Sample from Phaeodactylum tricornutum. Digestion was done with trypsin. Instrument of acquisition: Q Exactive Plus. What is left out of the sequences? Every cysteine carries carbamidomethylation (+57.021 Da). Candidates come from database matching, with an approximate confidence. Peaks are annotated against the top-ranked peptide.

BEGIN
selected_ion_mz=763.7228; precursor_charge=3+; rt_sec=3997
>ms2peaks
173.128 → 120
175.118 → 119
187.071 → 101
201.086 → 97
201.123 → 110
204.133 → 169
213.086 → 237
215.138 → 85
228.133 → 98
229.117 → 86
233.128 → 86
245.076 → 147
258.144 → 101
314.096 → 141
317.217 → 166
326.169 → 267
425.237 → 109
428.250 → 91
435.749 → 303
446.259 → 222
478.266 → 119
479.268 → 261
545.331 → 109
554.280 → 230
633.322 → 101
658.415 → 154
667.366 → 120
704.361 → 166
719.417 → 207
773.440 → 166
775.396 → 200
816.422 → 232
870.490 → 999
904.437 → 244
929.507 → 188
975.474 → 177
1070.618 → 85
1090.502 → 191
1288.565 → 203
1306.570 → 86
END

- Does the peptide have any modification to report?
  No, none to report.

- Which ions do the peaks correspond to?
  - y2 +GK, 204.13
- y3 +L, 317.22
- y4 +E, 446.26
- y5 +V, 545.33
- y6 +L, 658.42
- y7 +D, 773.44
- y8 +P, 870.49
- y8²⁺, 435.75
- b5, 633.32
- b6 +A, 704.36
- b7 +A, 775.40
- b8 +E, 904.44
- b9 +A, 975.47
- b10 +D, 1090.50
- b12 +ES, 1306.57
- y4-H2O, 428.25
- b12-H2O, 1288.57
- int(SL-CO), 173.13
- int(DA), 187.07
- int(AE), 201.09
- int(SL), 201.12
- int(PD), 213.09
- int(DL), 229.12
- int(DE), 245.08
- int(LPD), 326.17
- int(PDLV), 425.24
- int(PDLVE), 554.28
- int(PDLVEL), 667.37

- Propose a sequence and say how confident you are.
  KLEFDAAEADESLPDLVELGK (0.99)

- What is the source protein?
  Uncharacterized protein (PHATRDRAFT_47348, B7G319), residues 136 to 156.

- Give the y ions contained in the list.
  y2, y3, y4, y5, y6, y7 and y8.

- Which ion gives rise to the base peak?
  Peak at m/z 870.490, assigned y8: the last 8 residues (PDLVELGK), charge 1+.